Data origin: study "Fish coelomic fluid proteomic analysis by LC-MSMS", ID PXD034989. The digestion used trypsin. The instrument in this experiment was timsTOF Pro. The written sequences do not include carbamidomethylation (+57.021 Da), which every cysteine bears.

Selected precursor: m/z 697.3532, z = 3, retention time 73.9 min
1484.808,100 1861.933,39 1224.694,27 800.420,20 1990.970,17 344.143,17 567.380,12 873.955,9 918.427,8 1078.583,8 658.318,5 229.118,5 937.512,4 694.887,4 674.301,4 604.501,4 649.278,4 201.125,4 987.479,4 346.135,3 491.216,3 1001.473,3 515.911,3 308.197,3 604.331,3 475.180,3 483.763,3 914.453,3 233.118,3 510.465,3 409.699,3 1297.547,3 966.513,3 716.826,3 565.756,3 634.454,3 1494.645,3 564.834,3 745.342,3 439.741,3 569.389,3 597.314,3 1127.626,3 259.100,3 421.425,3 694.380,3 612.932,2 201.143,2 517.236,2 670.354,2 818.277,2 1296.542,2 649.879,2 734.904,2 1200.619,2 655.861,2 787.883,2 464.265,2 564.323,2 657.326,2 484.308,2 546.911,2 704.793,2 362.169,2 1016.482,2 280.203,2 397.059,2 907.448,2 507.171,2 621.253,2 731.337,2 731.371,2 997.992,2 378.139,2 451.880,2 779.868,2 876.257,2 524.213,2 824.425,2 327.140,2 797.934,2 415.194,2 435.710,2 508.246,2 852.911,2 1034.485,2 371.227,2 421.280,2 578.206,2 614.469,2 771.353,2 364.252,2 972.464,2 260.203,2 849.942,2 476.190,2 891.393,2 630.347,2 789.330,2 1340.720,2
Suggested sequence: VEDFDPYPCRPFPPIIK
Certainty: confident
PTMs: only the fixed ones
Calculated monoisotopic mass: 2089.0343 Da
Error: +1.7 ppm
Backbone bonds with an ion: 11 of 16
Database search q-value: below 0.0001
Measured neutral mass: 2089.038 Da
Residues the ladder does not order: R10-F12, P13-I16
Fragment annotation: 567.380 y5 | 484.308 y8++ +RPF | 1127.626 y9 +C | 564.323 y9++ | 1224.694 y10 +P | 694.380 y11++ +Y | 1484.808 y12 +P | 800.420 y13++ +D | 873.955 y14++ +F | 1861.933 y15 +D | 1990.970 y16 +E | 229.118 b2 +VE | 344.143 b3 +D | 491.216 b4 +F | 972.464 b16++ | 604.331 y10-NH3++ | 987.479 y16-NH3++ | 201.125 a2 | 308.197 int PPI | 421.280 int PPII | 475.180 int DFDP | 507.171 int EDFD | 694.887 y11++ 13C